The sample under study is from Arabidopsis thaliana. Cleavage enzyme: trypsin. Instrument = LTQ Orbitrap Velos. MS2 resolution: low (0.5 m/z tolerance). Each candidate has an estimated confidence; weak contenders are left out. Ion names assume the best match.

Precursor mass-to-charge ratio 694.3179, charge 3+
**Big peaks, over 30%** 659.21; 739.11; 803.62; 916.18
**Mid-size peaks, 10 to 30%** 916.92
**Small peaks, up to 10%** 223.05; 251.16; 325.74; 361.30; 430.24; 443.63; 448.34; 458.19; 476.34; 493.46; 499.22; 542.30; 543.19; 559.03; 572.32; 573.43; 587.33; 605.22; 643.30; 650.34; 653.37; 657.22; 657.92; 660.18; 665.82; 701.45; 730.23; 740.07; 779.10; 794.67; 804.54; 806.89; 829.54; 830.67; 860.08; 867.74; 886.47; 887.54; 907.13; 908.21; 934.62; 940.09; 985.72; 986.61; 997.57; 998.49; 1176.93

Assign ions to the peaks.
y2 at 361.30; y4 at 572.32; y5 at 701.45; y7 at 886.47; y9 2+ at 543.19; y12 2+ at 739.11; y13 2+ at 803.62; y15 2+ at 867.74; y16 2+ at 916.18; b5 at 476.34; b9 2+ at 499.22; y16-H2O 2+ at 907.13; b6-H2O at 587.33; a2 at 223.05; y4 isotope at 573.43

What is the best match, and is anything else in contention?
SYN[Ammonia-loss]GAEYNDVVGKEPNWR
Match confidence: 0.85

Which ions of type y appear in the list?
y2, y4, y5, y7, y9, y12, y13, y15 and y16.

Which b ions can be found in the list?
b5 and b9.